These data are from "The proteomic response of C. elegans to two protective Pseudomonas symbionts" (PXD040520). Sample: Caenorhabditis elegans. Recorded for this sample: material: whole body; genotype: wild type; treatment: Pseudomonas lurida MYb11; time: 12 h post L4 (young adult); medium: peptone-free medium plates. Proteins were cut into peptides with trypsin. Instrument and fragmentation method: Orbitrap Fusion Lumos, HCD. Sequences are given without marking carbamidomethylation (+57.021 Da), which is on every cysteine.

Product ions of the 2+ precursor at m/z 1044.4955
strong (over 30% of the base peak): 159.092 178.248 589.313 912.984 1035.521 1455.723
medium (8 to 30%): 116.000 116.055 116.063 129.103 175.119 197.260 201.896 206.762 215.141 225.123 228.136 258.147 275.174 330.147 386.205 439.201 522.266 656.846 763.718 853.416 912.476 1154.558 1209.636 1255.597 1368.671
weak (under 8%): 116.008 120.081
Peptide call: FGWNQSLTDSVTYWQQK - strong, 90%
Elemental formula: C96H134N24O29 | Mass error: +0.8 ppm | Bond coverage: 7 of 16 | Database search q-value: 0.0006 | Organism: Caenorhabditis elegans | Order not shown by the fragments: F1-Q5, D9-V11, T12-Y13, W14-Q15, Q16-K17
Peak assignments:
120.081 imm. F
129.103 y1-H2O
159.092 imm. W
258.147 y2-NH3
275.174 y2
386.205 y3-NH3
589.313 y4
853.416 y6
1154.558 y9
1255.597 y10
1368.671 y11
1455.723 y12